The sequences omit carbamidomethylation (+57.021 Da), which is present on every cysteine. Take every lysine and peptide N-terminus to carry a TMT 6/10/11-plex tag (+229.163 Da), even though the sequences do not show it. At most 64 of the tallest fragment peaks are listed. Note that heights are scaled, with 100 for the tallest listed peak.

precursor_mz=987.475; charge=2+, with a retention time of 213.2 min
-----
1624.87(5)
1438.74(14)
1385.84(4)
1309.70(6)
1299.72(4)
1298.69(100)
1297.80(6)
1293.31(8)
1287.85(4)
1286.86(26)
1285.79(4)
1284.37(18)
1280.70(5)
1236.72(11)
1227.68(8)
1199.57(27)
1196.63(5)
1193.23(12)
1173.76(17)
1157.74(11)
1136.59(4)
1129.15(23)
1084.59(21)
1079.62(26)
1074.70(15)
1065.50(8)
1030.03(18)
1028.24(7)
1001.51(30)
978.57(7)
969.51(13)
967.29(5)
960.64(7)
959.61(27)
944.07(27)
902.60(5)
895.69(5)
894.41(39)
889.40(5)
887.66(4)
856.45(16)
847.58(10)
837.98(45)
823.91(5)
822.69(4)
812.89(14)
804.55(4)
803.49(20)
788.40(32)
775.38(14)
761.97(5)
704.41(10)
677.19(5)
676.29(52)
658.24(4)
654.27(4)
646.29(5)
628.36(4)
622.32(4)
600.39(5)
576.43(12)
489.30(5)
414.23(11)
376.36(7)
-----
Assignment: DHGDLAFVDVPNDSPF (confidence 85%)
PTMs: only the fixed ones
Chemical formula: C86[13C]4H129N20[15N]O29
Explained intensity: 32%
Bond coverage: 7 of 15
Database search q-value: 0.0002
Protein's organism: Rattus norvegicus
Fragment ions:
1298.69 b10
676.29 y6
1199.57 b9
1084.59 b8
856.45 b14^2+
812.89 b13^2+
775.38 y7
978.57 parent-H2O^2+
1280.70 b10-H2O
1624.87 b13
600.39 b9^2+
677.19 y6 isotope
658.24 y6-H2O
1299.72 b10 isotope
1136.59 y10
654.27 b4

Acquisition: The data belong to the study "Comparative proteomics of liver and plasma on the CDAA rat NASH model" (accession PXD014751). The origin of the sample is Rattus norvegicus. The digest was prepared with trypsin. Mass spectrometer Orbitrap Fusion Lumos, fragmentation CID. Fragment masses are of low resolution, good to about 0.5 m/z.